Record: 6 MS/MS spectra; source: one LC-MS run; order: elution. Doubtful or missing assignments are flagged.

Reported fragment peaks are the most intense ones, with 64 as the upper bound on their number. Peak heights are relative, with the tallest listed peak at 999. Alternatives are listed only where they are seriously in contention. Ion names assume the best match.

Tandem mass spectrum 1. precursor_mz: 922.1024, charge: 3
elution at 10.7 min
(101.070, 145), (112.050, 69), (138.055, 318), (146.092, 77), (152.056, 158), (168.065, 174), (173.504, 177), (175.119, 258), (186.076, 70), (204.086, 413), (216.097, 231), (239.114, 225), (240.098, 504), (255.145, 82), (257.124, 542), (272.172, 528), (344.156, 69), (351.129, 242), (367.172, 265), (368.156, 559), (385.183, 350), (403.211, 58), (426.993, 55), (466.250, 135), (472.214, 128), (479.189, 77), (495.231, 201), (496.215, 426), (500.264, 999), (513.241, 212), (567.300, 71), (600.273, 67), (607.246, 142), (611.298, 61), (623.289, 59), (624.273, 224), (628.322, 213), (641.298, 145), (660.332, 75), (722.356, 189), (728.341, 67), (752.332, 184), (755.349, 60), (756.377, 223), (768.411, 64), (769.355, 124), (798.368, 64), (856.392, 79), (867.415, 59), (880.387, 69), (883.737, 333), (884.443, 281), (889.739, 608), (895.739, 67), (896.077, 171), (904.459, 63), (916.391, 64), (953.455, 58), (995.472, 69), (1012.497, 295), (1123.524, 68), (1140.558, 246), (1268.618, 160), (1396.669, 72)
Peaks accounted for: 500.264 -> y4+ | 272.172 -> y2+ | 385.183 -> int. QQQ | 1012.497 -> y8+ | 884.443 -> y7+ | 175.119 -> y1+ | 1140.558 -> y9+ | 216.097 -> b2+ | 756.377 -> y6+ | 628.322 -> y5+ | 513.241 -> int. QQQQ | 1268.618 -> y10+ | 101.070 -> imm. Q | 472.214 -> b4+ | 255.145 -> y2-NH3+ | 856.392 -> b7+ | 1396.669 -> y11+ | 995.472 -> y8-NH3+ | 344.156 -> b3+ | 1123.524 -> y9-NH3+ | 600.273 -> b5+ | 611.298 -> y5-NH3+ | 867.415 -> y7-NH3+ | 403.211 -> y3+
Candidates:
* SQQQQQQQQQQQQQQQQQPMPR: very strong
Mods: none
Protein: Nuclear receptor corepressor 2 (NCOR2, Q9Y618)
Location: 493-514
Taxon: Homo sapiens
Order taken from the database: S1-Q2

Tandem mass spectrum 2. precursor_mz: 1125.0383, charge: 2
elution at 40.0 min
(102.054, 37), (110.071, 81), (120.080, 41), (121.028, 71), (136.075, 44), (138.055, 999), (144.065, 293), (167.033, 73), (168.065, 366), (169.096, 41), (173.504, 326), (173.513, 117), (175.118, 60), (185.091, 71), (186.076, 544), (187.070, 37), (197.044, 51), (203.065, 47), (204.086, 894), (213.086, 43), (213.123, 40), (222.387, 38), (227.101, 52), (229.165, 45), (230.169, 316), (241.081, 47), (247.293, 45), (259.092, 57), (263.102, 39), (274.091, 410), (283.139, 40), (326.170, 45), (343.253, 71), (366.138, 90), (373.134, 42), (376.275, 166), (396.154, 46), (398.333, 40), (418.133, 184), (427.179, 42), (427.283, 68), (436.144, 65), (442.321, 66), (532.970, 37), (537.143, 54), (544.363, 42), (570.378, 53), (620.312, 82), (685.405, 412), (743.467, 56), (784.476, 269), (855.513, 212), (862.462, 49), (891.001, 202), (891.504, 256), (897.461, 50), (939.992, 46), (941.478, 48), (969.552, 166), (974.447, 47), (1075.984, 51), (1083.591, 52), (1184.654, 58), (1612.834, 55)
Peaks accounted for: 685.405 -> b4+ | 230.169 -> whole tag | 784.476 -> b5+ | 855.513 -> b6+ | 969.552 -> b7+ | 343.253 -> b1+ | 442.321 -> b2+ | 1184.654 -> b9+ | 570.378 -> b3+ | 1083.591 -> b8+ | 102.054 -> imm. E
Candidates:
* [+229.1629]-LVQDVANNTNEEAGDGTTTA: strong
Mods: a TMT 6/10/11-plex tag on the N-terminus
Protein: 60 kDa heat shock protein, mitochondrial (HSPD1, P10809)
Location: 97-116
Taxon: Homo sapiens
Specificity: one end was not made by the enzyme
Order taken from the database: N10-A20

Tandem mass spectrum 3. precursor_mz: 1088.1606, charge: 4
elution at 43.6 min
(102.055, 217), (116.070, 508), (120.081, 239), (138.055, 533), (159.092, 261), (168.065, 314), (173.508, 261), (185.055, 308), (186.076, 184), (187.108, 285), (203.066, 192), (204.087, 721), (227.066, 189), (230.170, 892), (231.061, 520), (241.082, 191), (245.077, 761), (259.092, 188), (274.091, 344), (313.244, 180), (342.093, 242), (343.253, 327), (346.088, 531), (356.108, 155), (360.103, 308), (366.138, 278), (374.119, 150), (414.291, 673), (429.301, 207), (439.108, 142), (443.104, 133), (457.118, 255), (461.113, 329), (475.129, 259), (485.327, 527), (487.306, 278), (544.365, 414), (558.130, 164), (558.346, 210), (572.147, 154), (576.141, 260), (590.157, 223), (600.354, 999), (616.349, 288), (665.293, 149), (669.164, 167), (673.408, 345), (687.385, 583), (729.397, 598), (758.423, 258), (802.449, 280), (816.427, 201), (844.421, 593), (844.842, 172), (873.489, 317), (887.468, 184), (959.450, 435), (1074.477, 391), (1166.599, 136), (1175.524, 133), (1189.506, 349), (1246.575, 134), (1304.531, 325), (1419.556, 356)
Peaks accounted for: 600.354 -> b4+ | 230.170 -> whole tag | 414.291 -> b2+ | 729.397 -> b5+ | 844.421 -> b6+ | 687.385 -> int. AEEK[+229.1629] | 346.088 -> int. DDD | 485.327 -> b3+ | 116.070 -> y1+ | 959.450 -> b7+ | 544.365 -> y3+ | 1074.477 -> b8+ | 1419.556 -> b11+ | 1189.506 -> b9+ | 673.408 -> y4+ | 461.113 -> int. DDDD | 343.253 -> b1+ | 1304.531 -> b10+ | 873.489 -> y6+ | 360.103 -> int. DED | 616.349 -> int. EEK[+229.1629] | 187.108 -> y2+ | 802.449 -> y5+ | 475.129 -> int. DEDD | 342.093 -> int. DED-H2O | 120.081 -> imm. F | 102.055 -> imm. E | 558.346 -> int. EK[+229.1629]A | 816.427 -> a6+ | 356.108 -> int. DEE-H2O | 374.119 -> int. DEE
Candidates:
* [+229.1629]-LAADEDDDDDDEEDDDEDDDDDDFDDEEAEEK[+229.1629]AP: very strong
Mods: a TMT 6/10/11-plex tag on the N-terminus and a TMT 6/10/11-plex tag on K32
Protein: Nucleophosmin (NPM1, P06748)
Location: 158-191
Taxon: Homo sapiens
Specificity: one end was not made by the enzyme
Order taken from the database: E12-E28

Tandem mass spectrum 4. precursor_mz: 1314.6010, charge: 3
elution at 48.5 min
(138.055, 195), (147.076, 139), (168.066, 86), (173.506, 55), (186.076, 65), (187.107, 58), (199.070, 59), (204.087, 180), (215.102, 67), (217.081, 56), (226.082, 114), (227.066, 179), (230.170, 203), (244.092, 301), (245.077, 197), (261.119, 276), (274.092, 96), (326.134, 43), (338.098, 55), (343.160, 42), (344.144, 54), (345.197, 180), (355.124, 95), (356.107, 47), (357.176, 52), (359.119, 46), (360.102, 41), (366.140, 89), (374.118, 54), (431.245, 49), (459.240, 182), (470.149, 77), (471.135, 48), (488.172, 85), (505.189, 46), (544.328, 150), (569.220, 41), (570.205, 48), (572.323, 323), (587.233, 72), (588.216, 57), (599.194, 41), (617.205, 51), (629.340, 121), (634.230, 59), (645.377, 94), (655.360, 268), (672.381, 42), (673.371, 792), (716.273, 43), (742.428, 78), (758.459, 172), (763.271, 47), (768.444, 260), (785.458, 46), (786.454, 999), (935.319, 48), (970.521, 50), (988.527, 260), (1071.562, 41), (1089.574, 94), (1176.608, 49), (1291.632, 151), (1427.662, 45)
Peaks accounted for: 786.454 -> b5+ | 673.371 -> b4+ | 572.323 -> b3+ | 244.092 -> y2-NH3+ | 261.119 -> y2+ | 655.360 -> b4-H2O+ | 988.527 -> b6+ | 768.444 -> b5-H2O+ | 230.170 -> whole tag | 245.077 -> int. ED | 459.240 -> b2+ | 345.197 -> b1+ | 227.066 -> int. ED-H2O | 758.459 -> a5+ | 1291.632 -> b9+ | 544.328 -> a3+ | 147.076 -> y1+ | 645.377 -> a4+ | 1089.574 -> b7+ | 215.102 -> int. DV | 634.230 -> y5+ | 187.107 -> int. DV-CO | 217.081 -> int. ED-CO | 374.118 -> int. EDE | 344.144 -> int. DVE | 357.176 -> int. LQD | 617.205 -> y5-NH3+ | 970.521 -> b6-H2O+ | 1176.608 -> b8+ | 431.245 -> a2+ | 356.107 -> int. EDE-H2O | 505.189 -> y4+ | 359.119 -> int. DEN | 326.134 -> int. DVE-H2O | 716.273 -> y6-NH3+ | 343.160 -> int. QDV | 1071.562 -> b7-H2O+
Candidates:
* [+229.1629]-DNLTLW[+15.9949]TSDM[+15.9949]QGDGEEQNK[+229.1629]EALQDVEDENQ: weak

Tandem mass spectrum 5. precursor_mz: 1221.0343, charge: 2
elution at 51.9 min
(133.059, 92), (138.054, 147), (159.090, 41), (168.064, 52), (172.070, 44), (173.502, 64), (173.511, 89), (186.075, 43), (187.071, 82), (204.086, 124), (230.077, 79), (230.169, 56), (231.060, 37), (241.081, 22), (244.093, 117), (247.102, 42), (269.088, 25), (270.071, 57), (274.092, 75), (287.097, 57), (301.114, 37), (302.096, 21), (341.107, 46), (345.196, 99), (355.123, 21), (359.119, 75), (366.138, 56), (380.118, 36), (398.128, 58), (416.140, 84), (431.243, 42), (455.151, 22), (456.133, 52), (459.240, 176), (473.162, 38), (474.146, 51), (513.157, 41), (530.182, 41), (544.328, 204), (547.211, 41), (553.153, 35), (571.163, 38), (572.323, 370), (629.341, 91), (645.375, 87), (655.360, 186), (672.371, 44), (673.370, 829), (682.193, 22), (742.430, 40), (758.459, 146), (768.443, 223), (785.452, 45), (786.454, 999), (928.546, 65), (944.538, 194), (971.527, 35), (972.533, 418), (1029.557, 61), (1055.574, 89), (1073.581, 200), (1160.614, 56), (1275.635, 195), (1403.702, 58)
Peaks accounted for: 786.454 -> b5+ | 673.370 -> b4+ | 972.533 -> b6+ | 572.323 -> b3+ | 768.443 -> b5-H2O+ | 544.328 -> a3+ | 1073.581 -> b7+ | 1275.635 -> b9+ | 944.538 -> a6+ | 655.360 -> b4-H2O+ | 459.240 -> b2+ | 758.459 -> a5+ | 345.196 -> b1+ | 1055.574 -> b7-H2O+ | 645.375 -> a4+ | 187.071 -> int. GE | 1160.614 -> b8+ | 230.169 -> whole tag | 431.243 -> a2+ | 159.090 -> imm. W
Candidates:
* [+229.1629]-DNLTLWTSDSAGEEC[+57.0215]DAAEGA: strong
Mods: a TMT 6/10/11-plex tag on the N-terminus and carbamidomethylation on C15
Protein: 14-3-3 protein theta (YWHAQ, P27348)
Location: 223-243
Taxon: Homo sapiens
Specificity: one end was not made by the enzyme
Order taken from the database: S10-A21

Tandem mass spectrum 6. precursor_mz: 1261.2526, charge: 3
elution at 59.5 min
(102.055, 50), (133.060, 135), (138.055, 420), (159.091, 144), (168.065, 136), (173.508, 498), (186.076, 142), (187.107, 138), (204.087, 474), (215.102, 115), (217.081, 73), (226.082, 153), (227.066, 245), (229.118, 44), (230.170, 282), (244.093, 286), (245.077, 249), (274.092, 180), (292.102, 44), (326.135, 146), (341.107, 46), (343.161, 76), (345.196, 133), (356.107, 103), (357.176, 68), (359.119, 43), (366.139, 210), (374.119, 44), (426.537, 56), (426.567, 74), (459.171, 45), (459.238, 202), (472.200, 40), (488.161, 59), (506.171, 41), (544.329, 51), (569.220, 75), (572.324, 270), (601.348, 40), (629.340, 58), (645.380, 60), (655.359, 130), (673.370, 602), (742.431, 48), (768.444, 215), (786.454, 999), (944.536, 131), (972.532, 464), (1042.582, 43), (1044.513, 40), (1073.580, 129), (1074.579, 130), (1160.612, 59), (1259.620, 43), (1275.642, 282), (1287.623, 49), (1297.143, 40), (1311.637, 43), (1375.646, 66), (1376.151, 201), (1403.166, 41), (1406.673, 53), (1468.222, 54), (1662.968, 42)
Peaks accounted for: 786.454 -> b5+ | 673.370 -> b4+ | 972.532 -> b6+ | 244.093 -> y2-H2O+ | 230.170 -> whole tag | 1275.642 -> b9+ | 572.324 -> b3+ | 245.077 -> y2-NH3+ | 768.444 -> b5-H2O+ | 459.238 -> b2+ | 1376.151 -> b20++ isotope | 159.091 -> imm. W | 187.107 -> int. DV-CO | 133.060 -> y1+ | 345.196 -> b1+ | 944.536 -> a6+ | 655.359 -> b4-H2O+ | 1074.579 -> b7+ isotope | 1073.580 -> b7+ | 215.102 -> int. DV | 356.107 -> int. EDE-H2O | 343.161 -> int. QDV | 357.176 -> int. LQD | 1375.646 -> b20++ | 488.161 -> y4-H2O+ | 1160.612 -> b8+ | 1406.673 -> b10+ | 544.329 -> a3+ | 102.055 -> imm. E | 459.171 -> int. DVED | 229.118 -> int. VE | 374.119 -> int. EDE | 359.119 -> y3-H2O+ | 506.171 -> y4+ | 472.200 -> int. QDVE | 601.348 -> int. NK[+229.1629]E
Candidates:
* [+229.1629]-DNLTLWTSDMQGDGEEQNK[+229.1629]EALQDVEDEN: strong
Mods: a TMT 6/10/11-plex tag on the N-terminus and a TMT 6/10/11-plex tag on K19
Protein: 14-3-3 protein epsilon (YWHAE, P62258)
Location: 226-254
Taxon: Homo sapiens
Specificity: one end was not made by the enzyme
Order taken from the database: Q11-E20, A21-V25, E26-E28

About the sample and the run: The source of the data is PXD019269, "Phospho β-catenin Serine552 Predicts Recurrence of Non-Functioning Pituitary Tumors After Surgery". Source organism: Homo sapiens. Phosphoproteomic comparison of non-functioning pituitary neuroendocrine tumours grouped as non-invasive/non-recurrent, invasive and recurrent, aiming to find phosphorylation markers of recurrence after surgery. Tumour lysates were pooled per subgroup, TMT 4-plex labelled, combined, fractionated into 12 fractions and each fraction run in duplicate. Sample details: material: pituitary tumour tissue; clinical group: non-functioning pituitary tumour; extract: TiO2 phosphopeptide enrichment; tmt channels: non-invasive/non-recurrent (126), invasive (127, 129), recurrent (130); fraction: bRPLC fraction 11. Enzymatic digestion was performed using trypsin. The mass spectrometer used was LTQ Orbitrap, with HCD as the fragmentation method.